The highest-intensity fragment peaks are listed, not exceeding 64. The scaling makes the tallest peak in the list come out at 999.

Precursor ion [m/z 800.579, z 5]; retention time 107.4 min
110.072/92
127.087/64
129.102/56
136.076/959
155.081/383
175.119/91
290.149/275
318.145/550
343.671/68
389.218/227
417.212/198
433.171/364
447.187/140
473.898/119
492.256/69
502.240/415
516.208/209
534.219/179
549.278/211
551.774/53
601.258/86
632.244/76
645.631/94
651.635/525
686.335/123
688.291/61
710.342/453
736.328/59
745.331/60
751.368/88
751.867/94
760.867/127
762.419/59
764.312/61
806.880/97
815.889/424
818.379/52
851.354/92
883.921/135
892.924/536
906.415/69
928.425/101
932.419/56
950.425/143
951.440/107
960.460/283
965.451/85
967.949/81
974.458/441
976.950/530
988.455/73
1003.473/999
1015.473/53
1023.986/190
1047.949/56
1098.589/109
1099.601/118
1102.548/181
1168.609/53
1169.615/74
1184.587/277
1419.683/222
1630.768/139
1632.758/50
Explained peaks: 175.119 = y1 | 492.256 = y4 | 549.278 = y5 | 686.335 = y6 | 343.671 = y6²⁺ | 906.415 = y8 | 1003.473 = y9 | 502.240 = y9²⁺ | 1102.548 = y10 | 551.774 = y10²⁺ | 1419.683 = y13 | 710.342 = y13²⁺ | 473.898 = y13³⁺ | 760.867 = y14²⁺ | 818.379 = y15²⁺ | 928.425 = y17²⁺ | 976.950 = y18²⁺ | 651.635 = y18³⁺ | 632.244 = b5 | 745.331 = b6 | 988.455 = b8 | 1184.587 = b10 | 751.368 = b13²⁺ | 1630.768 = b14 | 815.889 = b14²⁺ | 892.924 = b16²⁺ | 974.458 = b17²⁺ | 1023.986 = b18²⁺ | 751.867 = y14-H2O²⁺ | 967.949 = y18-H2O²⁺ | 806.880 = b14-H2O²⁺ | 883.921 = b16-H2O²⁺ | 965.451 = b17-H2O²⁺ | 1015.473 = b18-NH3²⁺ | 127.087 = int(PG-CO) | 155.081 = int(PG) | 318.145 = int(PGY) | 417.212 = int(VPGY) | 433.171 = int(PGYD) | 447.187 = int(PGYE) | 534.219 = int(PGYDT) | 601.258 = int(PGYEPG) | 110.072 = immonium H | 136.076 = immonium Y
Best hit: EFSHMLSRPVPGYEPGYVPGYDTPGYVPGYHGPGYR (almost certain)
Modifications: none | Calculated monoisotopic mass: 3997.8522 Da | Backbone bonds with an ion: 20 of 35 | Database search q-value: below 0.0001 | Protein's organism: Mus musculus | Measured neutral mass: 3997.859 Da | Order taken from the database: E1-M5, S7-R8, P9-V10, P11-Y13, P15-G16, G20-Y21, P24-Y26, G29-Y30, P33-Y35

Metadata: The sample is from Mus musculus. Recorded for this sample: genotype: wild type; material: forebrain; extract: integral membrane fraction (carbonate-extracted); time: adult. The peptides result from digestion with trypsin.